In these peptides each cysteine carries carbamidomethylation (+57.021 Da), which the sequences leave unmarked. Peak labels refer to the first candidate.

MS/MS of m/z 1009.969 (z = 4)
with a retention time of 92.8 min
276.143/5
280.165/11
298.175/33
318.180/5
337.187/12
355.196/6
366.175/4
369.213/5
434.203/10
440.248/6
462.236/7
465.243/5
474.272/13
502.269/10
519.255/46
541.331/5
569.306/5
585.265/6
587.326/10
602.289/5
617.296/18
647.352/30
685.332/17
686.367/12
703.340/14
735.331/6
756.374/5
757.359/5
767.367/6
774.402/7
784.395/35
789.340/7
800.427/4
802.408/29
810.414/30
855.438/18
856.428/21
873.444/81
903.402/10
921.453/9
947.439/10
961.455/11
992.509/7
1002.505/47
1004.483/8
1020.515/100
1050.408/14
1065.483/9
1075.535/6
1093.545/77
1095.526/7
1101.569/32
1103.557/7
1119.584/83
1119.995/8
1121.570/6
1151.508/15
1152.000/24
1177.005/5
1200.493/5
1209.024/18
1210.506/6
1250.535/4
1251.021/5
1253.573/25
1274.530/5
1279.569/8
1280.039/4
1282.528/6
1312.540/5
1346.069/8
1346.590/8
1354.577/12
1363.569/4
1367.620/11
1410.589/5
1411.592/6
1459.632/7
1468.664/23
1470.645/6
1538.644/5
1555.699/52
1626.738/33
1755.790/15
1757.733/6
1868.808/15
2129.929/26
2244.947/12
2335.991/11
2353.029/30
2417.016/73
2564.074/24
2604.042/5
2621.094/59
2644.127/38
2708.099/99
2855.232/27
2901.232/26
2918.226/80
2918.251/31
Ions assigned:
462.24 y3 +WEK
519.26 y4 +G
647.35 y5 +K
810.41 y6 +Y
1093.55 y8 +PW
1253.57 y9 +C
1367.62 y10 +N
1468.66 y11 +T
1555.70 y12 +S
1626.74 y13 +A
1755.79 y14 +E
2129.93 y17 +NM[Oxidation]L
1065.48 y17^2+
2244.95 y18 +D
1151.51 y19^2+ +G
2417.02 y20 +N[Deamidated]
1209.02 y20^2+
2564.07 y21 +F
1282.53 y21^2+
2621.09 y22 +G
2708.10 y23 +S
1354.58 y23^2+
2918.25 y25 +PI
1459.63 y25^2+
434.20 b4
602.29 b6 +PA
703.34 b7 +T
802.41 b8 +V
873.44 b9 +A
1020.52 b10 +F
1119.58 b11 +V
1075.54 y8-H2O
1538.64 y12-NH3
2353.03 y20-CH4SO
1177.01 y20-CH4SO^2+
1200.49 y20-NH3^2+
2604.04 y22-NH3
2644.13 y23-CH4SO
1346.07 y23-NH3^2+
2901.23 y25-NH3
585.27 b6-NH3
685.33 b7-H2O
784.40 b8-H2O
855.44 b9-H2O
856.43 b9-NH3
1002.51 b10-H2O
1101.57 b11-H2O
280.17 PIS-H2O internal
298.18 PIS internal
318.18 VAF internal
355.20 PISG internal
369.21 PATV internal
440.25 PATVA internal
502.27 PISGF internal
617.30 PISGFN[Deamidated] internal
1152.00 y19^2+ M+1
Peptide: VGYNPATVAFVPISGFN[Deamidated]GDNM[Oxidation]LEASTNCPWYKGWEK (confidence 0.95)
Explained intensity: 78%
Cleavages seen: 25 of 35
Protein match: Elongation factor 1-alpha (TEF, Q09069)
Organism: Sordaria macrospora
Neutral mass: 4035.847 Da

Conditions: The sample was obtained from Sordaria macrospora. Sample conditions: strain: R19027 (wild type); genotype: wild type; genome: PRJNA391581; material: mycelium; time: 7 days; medium: BMM liquid medium; method: trypsin digestion, pH 8. Digestion of the proteins employed trypsin.